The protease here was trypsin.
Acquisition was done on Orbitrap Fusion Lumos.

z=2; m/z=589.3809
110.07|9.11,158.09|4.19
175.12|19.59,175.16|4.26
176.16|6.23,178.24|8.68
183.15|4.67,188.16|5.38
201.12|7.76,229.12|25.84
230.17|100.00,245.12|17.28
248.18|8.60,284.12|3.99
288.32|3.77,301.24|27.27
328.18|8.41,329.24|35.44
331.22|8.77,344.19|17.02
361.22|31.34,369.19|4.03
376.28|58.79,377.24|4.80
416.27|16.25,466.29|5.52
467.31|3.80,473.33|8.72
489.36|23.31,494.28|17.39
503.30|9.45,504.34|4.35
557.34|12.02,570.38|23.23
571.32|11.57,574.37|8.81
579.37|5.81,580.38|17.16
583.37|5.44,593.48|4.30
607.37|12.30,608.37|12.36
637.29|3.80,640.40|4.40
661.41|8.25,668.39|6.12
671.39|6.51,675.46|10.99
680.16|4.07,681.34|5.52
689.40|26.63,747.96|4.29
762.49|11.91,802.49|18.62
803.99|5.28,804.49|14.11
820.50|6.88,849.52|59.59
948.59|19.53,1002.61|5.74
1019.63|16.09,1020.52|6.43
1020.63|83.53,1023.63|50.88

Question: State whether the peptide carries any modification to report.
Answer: Yes, this peptide has a TMT 6/10/11-plex tag on the N-terminus and a TMT 6/10/11-plex tag on K7.

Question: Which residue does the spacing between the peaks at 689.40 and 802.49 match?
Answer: A gap of 113.09 fits leucine or isoleucine (L/I), residue mass 113.08.

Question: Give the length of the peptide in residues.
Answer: The peptide has 7 residues.

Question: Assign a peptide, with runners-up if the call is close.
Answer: (+229.16)-VSSSVLK(+229.16), probability 0.95

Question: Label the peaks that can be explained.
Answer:
230.17  whole tag
301.24  a1
329.24  b1
376.28  y1
416.27  b2
489.36  y2
503.30  b3
580.38  parent-H2O^2
661.41  a5
671.39  b5-H2O
675.46  y4
689.40  b5
762.49  y5
802.49  b6
849.52  y6

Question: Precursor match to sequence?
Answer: Calculated m/z: 589.3815; error: -1.0 ppm.